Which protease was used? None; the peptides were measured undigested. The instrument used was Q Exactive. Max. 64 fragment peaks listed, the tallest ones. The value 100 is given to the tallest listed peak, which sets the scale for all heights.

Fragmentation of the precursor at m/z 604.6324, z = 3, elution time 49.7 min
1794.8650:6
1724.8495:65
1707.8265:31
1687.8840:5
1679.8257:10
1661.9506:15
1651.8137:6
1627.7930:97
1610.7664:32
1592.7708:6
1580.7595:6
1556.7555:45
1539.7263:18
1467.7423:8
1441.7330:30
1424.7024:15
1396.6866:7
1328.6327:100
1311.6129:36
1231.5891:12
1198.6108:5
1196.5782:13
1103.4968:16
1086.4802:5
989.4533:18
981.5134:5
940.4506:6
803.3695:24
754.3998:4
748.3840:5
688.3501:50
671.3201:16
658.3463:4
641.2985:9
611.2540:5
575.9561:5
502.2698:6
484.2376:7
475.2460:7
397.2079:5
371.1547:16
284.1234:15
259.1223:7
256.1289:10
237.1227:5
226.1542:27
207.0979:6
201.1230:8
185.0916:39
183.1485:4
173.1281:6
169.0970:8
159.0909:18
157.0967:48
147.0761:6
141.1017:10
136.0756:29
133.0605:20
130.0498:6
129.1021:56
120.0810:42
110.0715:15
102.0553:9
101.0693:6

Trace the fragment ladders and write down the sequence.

Neutral precursor mass: 1810.875 Da, from m/z 604.6324 at charge 3+.

In the y series, reading runs from the C-terminus and begins at water plus a proton (19.018):
y1 133.0605: +114.0427 = N
y(n) 502.2698: +369.2093 = an unresolved gap
y(n) 688.3501: +186.0803 = W
y(n) 803.3695: +115.0194 = D
y(n) 989.4533: +186.0838 = W
y(n) 1103.4968: +114.0435 = N
y(n) 1231.5891: +128.0923 = K
y(n) 1328.6327: +97.0436 = P
y(n) 1441.7330: +113.1003 = L/I
y(n) 1556.7555: +115.0225 = D
y(n) 1627.7930: +71.0375 = A
y(n) 1724.8495: +97.0565 = P
Between the last y ion and the whole peptide (MH+): 87.03 = S

b ions, from the N-terminus, starting at a proton (1.007):
b2 185.0916: +184.0843 = perhaps P + S (order unknown)
b3 256.1289: +71.0373 = A
b4 371.1547: +115.0258 = D
b5 484.2376: +113.0829 = L/I
b(n) 1580.7595: +1096.5219 = an unresolved gap
b(n) 1679.8257: +99.0662 = V
What remains between the final b ion and the whole peptide (MH+, less water)? 114.05 = N

b 1580.7595 plus y 502.2698 differs from the neutral mass plus two protons by 270.14 = perhaps N + R (order unknown)

Sequence with mass gaps: SPADLPKNWDW[gap 270.14]VN. I and L are not distinguished.

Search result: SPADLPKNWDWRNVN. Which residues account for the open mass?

Gap 270.14 -> RN (270.144)
Whole peptide: calculated 1810.875 Da, measured 1810.875.

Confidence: 99%
Annotation:
y10	1328.6327
y13	1627.7930
y14	1724.8495
y5	688.3501
a2	157.0967
y12	1556.7555
b2	185.0916
y10-NH3	1311.6129
y13-NH3	1610.7664
y14-NH3	1707.8265
y11	1441.7330
int(PK)	226.1542
y6	803.3695
y1	133.0605
y12-NH3	1539.7263
y7	989.4533
immonium W	159.0909
y5-NH3	671.3201
b4	371.1547
y8	1103.4968
y11-NH3	1424.7024
int(PAD)	284.1234
y9	1231.5891
int(PA-CO)	141.1017
b14	1679.8257
b3	256.1289
int(PKNWD)	641.2985
int(PA)	169.0970
b5	484.2376
y4	502.2698
b13	1580.7595
y8-NH3	1086.4802
int(PADL)	397.2079